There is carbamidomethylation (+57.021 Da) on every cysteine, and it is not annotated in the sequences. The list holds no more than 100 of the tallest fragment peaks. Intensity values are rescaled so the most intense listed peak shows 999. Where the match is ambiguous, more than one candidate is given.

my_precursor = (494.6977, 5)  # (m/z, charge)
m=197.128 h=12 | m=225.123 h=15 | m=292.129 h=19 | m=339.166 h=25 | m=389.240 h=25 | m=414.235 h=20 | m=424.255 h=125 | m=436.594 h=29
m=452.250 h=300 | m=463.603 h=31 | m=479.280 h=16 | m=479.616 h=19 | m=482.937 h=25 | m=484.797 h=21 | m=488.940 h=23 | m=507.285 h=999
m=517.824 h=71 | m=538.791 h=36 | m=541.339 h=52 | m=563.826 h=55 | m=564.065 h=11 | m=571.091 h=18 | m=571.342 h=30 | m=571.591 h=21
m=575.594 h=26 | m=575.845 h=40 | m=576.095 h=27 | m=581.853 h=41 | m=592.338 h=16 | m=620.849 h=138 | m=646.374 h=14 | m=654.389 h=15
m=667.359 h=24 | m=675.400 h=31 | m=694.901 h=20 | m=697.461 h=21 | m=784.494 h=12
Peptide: GISKVLGKGQLPEQPVVVKAKFF
Est. probability: 60%
Neutral mass: 2468.452 Da
Annotated peaks:
436.594	b13(3+)
463.603	y12(3+)
479.280	b14(3+)
479.616	b14(3+) iso1
484.797	b10(2+)
517.824	y9(2+)
541.339	b11(2+)
581.853	y10(2+)
646.374	y11(2+)
654.389	b13(2+)
694.901	y12(2+)

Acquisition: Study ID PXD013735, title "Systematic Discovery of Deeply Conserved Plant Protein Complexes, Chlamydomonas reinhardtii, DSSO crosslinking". Sample source (organism): Chlamydomonas reinhardtii. Sample conditions: run type: fraction series; strain: UTEX 90; material: whole-cell native extract; treatment: DSSO crosslinking (0.5 mM, 1 hour); extract: size exclusion chromatography fraction of native extract; fraction: SEC fraction 15. The protease here was chymotrypsin. Instrument: Orbitrap Fusion Lumos; fragmentation: CID.